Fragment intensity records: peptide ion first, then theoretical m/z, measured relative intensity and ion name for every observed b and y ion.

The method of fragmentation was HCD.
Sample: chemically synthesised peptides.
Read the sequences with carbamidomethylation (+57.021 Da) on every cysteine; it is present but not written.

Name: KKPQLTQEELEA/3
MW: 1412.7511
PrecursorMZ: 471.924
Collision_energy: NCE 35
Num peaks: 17
129.102 71 b2++
219.098 18 y2+
257.197 30 b2+
332.182 3 y3+
348.724 5 b6++
412.753 20 b7++
477.274 53 b8++
482.309 7 b4+
541.796 100 b9++
595.393 16 b5+
598.338 21 b10++
662.859 3 b11++
696.440 12 b6+
824.499 9 b7+
953.541 16 b8+
1082.584 27 b9+
1195.668 2 b10+

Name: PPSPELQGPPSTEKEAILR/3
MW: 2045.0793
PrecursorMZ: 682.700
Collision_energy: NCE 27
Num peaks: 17
175.119 9 y1+
195.113 5 b2+
282.145 29 b3+
288.203 6 y2+
365.235 4 y6++
472.324 6 y4+
601.367 9 y5+
620.848 12 y11++
649.359 21 y12++
713.388 11 y13++
749.383 7 b7+
769.930 12 y14++
806.404 4 b8+
834.452 11 y15++
882.978 100 y16++
1240.690 6 y11+
1297.711 8 y12+

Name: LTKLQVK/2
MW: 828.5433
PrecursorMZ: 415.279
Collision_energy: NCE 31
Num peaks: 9
147.113 96 y1+
215.139 38 b2+
246.181 61 y2+
308.213 25 y5++
358.737 63 y6++
374.240 13 y3+
487.324 55 y4+
615.419 89 y5+
716.466 100 y6+

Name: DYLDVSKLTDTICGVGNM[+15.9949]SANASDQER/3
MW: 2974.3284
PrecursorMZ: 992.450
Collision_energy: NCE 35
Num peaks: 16
175.119 92 y1+
279.098 85 b2+
392.182 29 b3+
432.220 76 y3+
507.209 55 b4+
547.247 34 y4+
606.277 20 b5+
634.279 66 y5+
705.316 33 y6+
819.359 81 y7+
890.396 60 y8+
934.488 36 b8+
977.428 100 y9+
1043.477 30 b19++
1295.528 55 y12+
1451.618 25 y14+

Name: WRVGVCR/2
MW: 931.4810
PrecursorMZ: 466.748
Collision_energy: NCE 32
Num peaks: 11
175.119 56 y1+
335.150 5 y2+
343.188 31 b2+
373.708 19 y6++
379.692 3 b6++
442.256 3 b3+
491.239 46 y4+
499.278 7 b4+
590.308 100 y5+
598.346 31 b5+
758.377 18 b6+

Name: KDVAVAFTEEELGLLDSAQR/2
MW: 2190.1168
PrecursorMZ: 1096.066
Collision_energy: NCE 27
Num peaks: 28
175.119 16 y1+
244.129 25 b2+
303.178 6 y2+
343.198 30 b3+
374.215 7 y3+
414.235 41 b4+
461.247 61 y4+
513.303 100 b5+
576.274 29 y5+
584.340 68 b6+
689.358 33 y6+
731.409 52 b7+
802.442 17 y7+
832.456 21 b8+
859.463 72 y8+
961.499 22 b9+
972.547 36 y9+
1090.542 18 b10+
1101.590 25 y10+
1219.584 17 b11+
1230.632 28 y11+
1332.668 17 b12+
1359.675 19 y12+
1389.690 4 b13+
1460.723 27 y13+
1502.774 4 b14+
1607.791 7 y14+
1678.828 6 y15+

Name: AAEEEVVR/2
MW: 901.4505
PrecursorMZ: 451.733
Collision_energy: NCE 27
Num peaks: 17
143.081 52 b2+
175.119 16 y1+
251.653 1 y4++
272.124 13 b3+
274.187 43 y2+
316.174 1 y5++
373.256 25 y3+
380.695 6 y6++
401.167 4 b4+
416.214 7 y7++
502.298 50 y4+
530.209 2 b5+
629.278 1 b6+
631.341 83 y5+
728.346 1 b7+
760.384 100 y6+
831.421 14 y7+

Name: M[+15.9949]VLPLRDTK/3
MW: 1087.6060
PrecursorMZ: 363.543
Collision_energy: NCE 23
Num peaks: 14
147.113 10 y1+
247.111 9 b2+
248.160 85 y2+
316.690 1 y5++
360.195 7 b3+
363.187 19 y3+
363.720 1 b6++
365.216 100 y6++
421.234 8 b7++
421.758 57 y7++
471.293 8 y8++
519.289 1 y4+
632.373 3 y5+
729.425 15 y6+

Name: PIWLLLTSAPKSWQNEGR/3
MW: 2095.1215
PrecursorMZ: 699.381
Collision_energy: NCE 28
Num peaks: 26
175.119 4 y1+
211.144 39 b2+
232.140 4 y2+
397.223 26 b3+
510.307 19 b4+
551.275 17 y9++
586.794 9 y10++
603.284 2 y5+
623.392 10 b5+
630.310 11 y11++
680.834 31 y12++
736.476 5 b6+
737.376 40 y13++
747.429 1 b13++
789.364 3 y6+
793.918 46 y14++
837.523 2 b7+
850.460 33 y15++
876.396 6 y7+
943.500 100 y16++
1000.042 11 y17++
1004.491 3 y8+
1101.544 12 y9+
1172.581 3 y10+
1259.613 3 y11+
1360.660 3 y12+

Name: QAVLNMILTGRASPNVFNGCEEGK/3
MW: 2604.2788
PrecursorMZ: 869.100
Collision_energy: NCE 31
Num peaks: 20
147.113 33 y1+
200.103 84 b2+
204.134 61 y2+
299.171 100 b3+
333.177 35 y3+
462.219 16 y4+
622.250 15 y5+
679.272 35 y6+
793.315 31 y7+
811.373 18 y15++
861.897 32 y16++
918.439 52 y17++
940.383 47 y8+
974.981 26 y18++
1039.451 9 y9+
1040.501 22 y19++
1097.523 17 y20++
1154.065 18 y21++
1203.599 16 y22++
1250.547 22 y11+

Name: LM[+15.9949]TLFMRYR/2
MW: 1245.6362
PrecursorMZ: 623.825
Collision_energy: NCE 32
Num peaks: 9
175.119 100 y1+
261.127 36 b2+
338.182 26 y2+
362.174 29 b3+
443.242 41 y6++
493.766 63 y7++
625.324 22 y4+
772.392 35 y5+
986.524 37 y7+

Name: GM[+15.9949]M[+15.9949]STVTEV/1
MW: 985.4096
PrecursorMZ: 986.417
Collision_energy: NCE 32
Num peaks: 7
205.064 74 b2+
348.177 14 y3+
352.100 100 b3+
439.132 24 b4+
540.179 25 b5+
639.248 18 b6+
740.295 9 b7+

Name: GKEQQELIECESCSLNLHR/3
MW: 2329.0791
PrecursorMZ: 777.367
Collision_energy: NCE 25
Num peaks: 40
175.119 54 y1+
186.124 51 b2+
312.178 58 y2+
315.166 20 b3+
370.214 10 y6++
407.209 12 b7++
425.262 35 y3+
443.225 16 b4+
450.229 17 y7++
493.745 42 y8++
528.272 6 b9++
539.305 55 y4+
558.267 9 y9++
571.283 21 b5+
638.282 49 y10++
652.389 47 y5+
700.326 26 b6+
702.803 45 y11++
716.325 10 b12++
739.421 77 y6+
759.345 38 y12++
813.410 70 b7+
815.887 23 y13++
839.856 7 b14++
880.409 37 y14++
899.452 79 y7+
926.494 67 b8+
944.438 17 y15++
986.484 100 y8+
1008.467 41 y16++
1009.962 15 b17++
1055.537 49 b9+
1072.989 58 y17++
1078.491 34 b18++
1115.526 41 y9+
1215.567 12 b10+
1275.557 37 y10+
1344.610 25 b11+
1404.599 40 y11+
1517.683 9 y12+

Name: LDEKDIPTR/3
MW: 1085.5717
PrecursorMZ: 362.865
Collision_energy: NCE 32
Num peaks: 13
175.119 37 y1+
187.113 14 y3++
229.118 8 b2+
276.167 25 y2+
301.145 1 b5++
358.161 2 b3+
365.216 6 y6++
373.219 100 y3+
429.738 1 y7++
486.303 35 y4+
601.330 32 y5+
714.367 1 b6+
729.425 7 y6+